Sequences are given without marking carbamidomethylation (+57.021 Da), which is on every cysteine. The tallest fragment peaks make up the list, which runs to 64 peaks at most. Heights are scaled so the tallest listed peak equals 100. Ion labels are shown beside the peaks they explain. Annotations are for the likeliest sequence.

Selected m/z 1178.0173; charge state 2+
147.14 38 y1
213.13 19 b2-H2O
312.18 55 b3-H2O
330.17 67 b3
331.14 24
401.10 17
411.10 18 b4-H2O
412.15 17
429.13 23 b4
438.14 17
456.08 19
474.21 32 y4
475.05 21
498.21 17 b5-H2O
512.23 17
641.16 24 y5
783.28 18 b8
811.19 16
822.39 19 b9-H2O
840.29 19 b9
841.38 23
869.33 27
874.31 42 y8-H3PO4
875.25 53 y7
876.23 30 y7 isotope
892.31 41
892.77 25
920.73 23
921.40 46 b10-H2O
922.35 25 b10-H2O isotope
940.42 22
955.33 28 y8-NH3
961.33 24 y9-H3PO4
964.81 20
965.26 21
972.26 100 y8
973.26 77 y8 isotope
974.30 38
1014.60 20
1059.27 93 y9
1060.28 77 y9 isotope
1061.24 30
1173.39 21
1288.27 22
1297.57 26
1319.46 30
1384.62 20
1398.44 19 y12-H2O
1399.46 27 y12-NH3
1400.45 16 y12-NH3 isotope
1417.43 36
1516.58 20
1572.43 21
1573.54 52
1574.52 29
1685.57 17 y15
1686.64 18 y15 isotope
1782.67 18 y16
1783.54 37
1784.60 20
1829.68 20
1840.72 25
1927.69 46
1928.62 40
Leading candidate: ETVVSGPLGVEDISPSM[+15.9949]S[+79.9663]PDDK, 0.90; or ETVVSGPLGVEDISP[+15.9949]SMS[+79.9663]PDDK, 0.05
Same sequence; the site is what is uncertain.
Modified residues: oxidation on M17 and phosphorylation on S18
Monoisotopic mass: 2354.0237 Da
Intensity explained: 54%
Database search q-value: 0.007
Order not shown by the fragments: E1-V3, S5-G6, V10-I13, S16-M17, P19-D21

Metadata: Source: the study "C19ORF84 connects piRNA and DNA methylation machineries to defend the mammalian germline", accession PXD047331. The specimen is from Mus musculus. Digestion: trypsin. For these measurements the instrument was Orbitrap Fusion Lumos and fragmentation was done by HCD. Fragment m/z values are accurate only to about 0.5.